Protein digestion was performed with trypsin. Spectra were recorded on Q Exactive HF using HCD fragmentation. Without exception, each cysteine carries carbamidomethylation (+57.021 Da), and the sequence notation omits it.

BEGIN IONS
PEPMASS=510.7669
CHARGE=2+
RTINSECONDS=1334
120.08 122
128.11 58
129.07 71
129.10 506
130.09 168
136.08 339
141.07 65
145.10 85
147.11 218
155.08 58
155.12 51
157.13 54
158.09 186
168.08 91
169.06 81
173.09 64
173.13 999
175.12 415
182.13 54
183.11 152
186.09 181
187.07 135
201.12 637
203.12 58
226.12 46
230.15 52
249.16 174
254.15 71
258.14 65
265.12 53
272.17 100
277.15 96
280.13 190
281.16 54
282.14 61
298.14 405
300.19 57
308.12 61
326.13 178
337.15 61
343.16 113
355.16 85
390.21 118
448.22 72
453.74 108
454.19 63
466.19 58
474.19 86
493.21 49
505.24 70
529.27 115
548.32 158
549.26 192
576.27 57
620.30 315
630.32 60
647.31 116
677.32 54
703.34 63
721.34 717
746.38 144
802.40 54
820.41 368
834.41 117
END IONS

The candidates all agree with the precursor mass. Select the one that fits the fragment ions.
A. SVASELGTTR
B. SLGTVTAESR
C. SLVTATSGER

C. For the b and y ions, the match counts are 2 for A, 5 for B and 7 for C.

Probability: 99%
Annotated peaks: a2 (173.13); y7 (721.34); b2 (201.12); y1 (175.12); y8 (820.41); y6 (620.30); y5 (549.26); y1-NH3 (158.09); b2-H2O (183.11); internal GE (187.07); internal TA-CO (145.10); internal GE-H2O (169.06); internal TA (173.09); y7-H2O (703.34); internal TA-H2O (155.08); b3 (300.19); y8-H2O (802.40)